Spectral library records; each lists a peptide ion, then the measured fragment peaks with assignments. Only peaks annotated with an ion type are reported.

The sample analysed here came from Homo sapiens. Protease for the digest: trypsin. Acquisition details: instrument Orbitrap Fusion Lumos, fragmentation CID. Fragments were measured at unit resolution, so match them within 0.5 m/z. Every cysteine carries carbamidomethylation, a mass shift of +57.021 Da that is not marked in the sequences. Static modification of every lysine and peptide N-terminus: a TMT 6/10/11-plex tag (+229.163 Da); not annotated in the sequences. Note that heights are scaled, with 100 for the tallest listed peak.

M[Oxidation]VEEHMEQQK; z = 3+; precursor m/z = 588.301
1) 376.27=54.9 <y1+>
2) 436.30=100.0 <b5++>
3) 446.73=19.6 <y5++>
4) 501.82=45.7 <b6++>
5) 504.39=58.5 <y2+>
6) 515.36=69.9 <y6++>
7) 566.27=76.5 <b7++>
8) 605.33=29.4 <b3+>
9) 615.45=14.3 <y3-NH3+>
10) 630.29=39.6 <b8++>
11) 632.42=58.9 <y3+>
12) 734.46=29.1 <b4+>
13) 761.53=64.0 <y4+>
14) 871.54=25.0 <b5+>
15) 892.62=23.5 <y5+>
Chance of being right: 99%